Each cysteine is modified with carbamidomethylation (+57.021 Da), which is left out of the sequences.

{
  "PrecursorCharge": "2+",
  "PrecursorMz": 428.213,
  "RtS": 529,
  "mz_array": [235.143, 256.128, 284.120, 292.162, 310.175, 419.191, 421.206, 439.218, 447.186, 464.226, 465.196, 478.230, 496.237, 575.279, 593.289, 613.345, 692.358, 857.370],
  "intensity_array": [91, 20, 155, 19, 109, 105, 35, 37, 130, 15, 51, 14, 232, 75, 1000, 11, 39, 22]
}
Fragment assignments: 235.143 = a(2)+, 292.162 = y(2)-H2O+, 310.175 = y(2)+, 421.206 = y(3)-H2O+, 439.218 = y(3)+, 447.186 = int(PGEY), 478.230 = y(4)-H2O+, 496.237 = y(4)+, 575.279 = y(5)-H2O+, 593.289 = y(5)+, 692.358 = y(6)+
Putative peptide: YVPGEYK
Assignment confidence: confident, 99%
Modified residues: none
Molecular formula: C41H58N8O12
Calculated monoisotopic mass: 854.4174 Da
Cleavages seen: 5 of 6
Termini: one end was not made by the enzyme
Stretches of unproven order: Y6-K7

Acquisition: Proteins were digested with trypsin. Recorded on timsTOF Pro.